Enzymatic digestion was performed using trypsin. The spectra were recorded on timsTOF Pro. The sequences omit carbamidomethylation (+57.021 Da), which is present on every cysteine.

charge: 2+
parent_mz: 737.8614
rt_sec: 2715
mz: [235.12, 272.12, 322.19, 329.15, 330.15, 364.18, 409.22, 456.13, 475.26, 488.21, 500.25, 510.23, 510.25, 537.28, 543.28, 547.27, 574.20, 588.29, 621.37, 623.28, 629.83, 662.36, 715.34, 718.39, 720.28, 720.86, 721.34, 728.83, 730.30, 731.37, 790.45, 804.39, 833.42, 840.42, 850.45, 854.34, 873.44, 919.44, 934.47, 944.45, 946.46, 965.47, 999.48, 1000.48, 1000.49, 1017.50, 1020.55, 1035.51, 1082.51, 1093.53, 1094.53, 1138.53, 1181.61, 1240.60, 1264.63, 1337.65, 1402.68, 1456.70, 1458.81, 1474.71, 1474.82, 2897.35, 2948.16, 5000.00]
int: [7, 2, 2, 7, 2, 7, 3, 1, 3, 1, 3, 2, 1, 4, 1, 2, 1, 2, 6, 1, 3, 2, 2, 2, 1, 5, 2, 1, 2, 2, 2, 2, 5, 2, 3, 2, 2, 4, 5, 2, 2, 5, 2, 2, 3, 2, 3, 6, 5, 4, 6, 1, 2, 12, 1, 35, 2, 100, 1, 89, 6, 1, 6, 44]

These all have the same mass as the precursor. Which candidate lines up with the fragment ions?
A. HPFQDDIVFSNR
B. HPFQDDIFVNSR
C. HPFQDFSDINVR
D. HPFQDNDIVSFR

Option D.

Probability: 99%
Peak annotations:
- 235.12: b2
- 322.19: y2
- 364.18: b3-H2O
- 409.22: y3
- 488.21: internal PFQD
- 510.25: b4
- 547.27: y9²⁺
- 621.37: y5
- 718.39: y6-H2O
- 833.42: y7-NH3
- 850.45: y7
- 854.34: b7
- 965.47: y8
- 1093.53: y9
- 1240.60: y10
- 1337.65: y11
- 1474.71: p